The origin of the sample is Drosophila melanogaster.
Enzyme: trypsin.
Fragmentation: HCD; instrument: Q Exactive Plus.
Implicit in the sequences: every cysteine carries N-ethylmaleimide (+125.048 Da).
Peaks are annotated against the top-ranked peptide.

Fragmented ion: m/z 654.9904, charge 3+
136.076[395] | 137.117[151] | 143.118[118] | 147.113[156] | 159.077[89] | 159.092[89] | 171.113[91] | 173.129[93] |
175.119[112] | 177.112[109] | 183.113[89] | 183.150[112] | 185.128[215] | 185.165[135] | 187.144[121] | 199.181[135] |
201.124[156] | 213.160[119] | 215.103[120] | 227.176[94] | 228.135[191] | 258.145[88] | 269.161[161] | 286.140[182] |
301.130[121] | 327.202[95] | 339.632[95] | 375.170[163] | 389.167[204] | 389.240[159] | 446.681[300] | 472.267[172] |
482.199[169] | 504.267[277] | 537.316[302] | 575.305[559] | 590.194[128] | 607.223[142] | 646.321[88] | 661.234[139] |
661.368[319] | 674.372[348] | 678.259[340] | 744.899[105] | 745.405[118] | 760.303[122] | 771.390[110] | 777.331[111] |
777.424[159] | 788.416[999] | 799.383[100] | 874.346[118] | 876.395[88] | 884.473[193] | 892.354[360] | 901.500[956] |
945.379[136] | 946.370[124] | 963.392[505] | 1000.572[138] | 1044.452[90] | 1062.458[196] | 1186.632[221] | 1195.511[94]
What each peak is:
147.113,y1 +K
389.240,y3 +IE
504.267,y4 +D
575.305,y5 +A
674.372,y6 +V
788.416,y7 +N
901.500,y8 +L
1000.572,y9 +V
1186.632,y11 +DA
607.223,b5
678.259,b6 +A
777.331,b7 +V
892.354,b8 +D
963.392,b9 +A
1062.458,b10 +V
258.145,y2-H2O
771.390,y7-NH3
884.473,y8-NH3
590.194,b5-NH3
661.234,b6-NH3
760.303,b7-NH3
874.346,b8-H2O
945.379,b9-H2O
946.370,b9-NH3
1044.452,b10-H2O
143.118,internal AV-CO
171.113,internal AV
185.165,internal VL-CO
213.160,internal VL
215.103,internal VD
228.135,internal LN
286.140,internal AVD
327.202,internal VLN
Sequence: QMAEM(ox)AVDAVLNVADIEK
Conf.: 70%
Other contenders: QM(ox)AEMAVDAVLNVADIEK (prob. 25%)
Same sequence; the site is what is uncertain.
Measured neutral mass: 1961.949 Da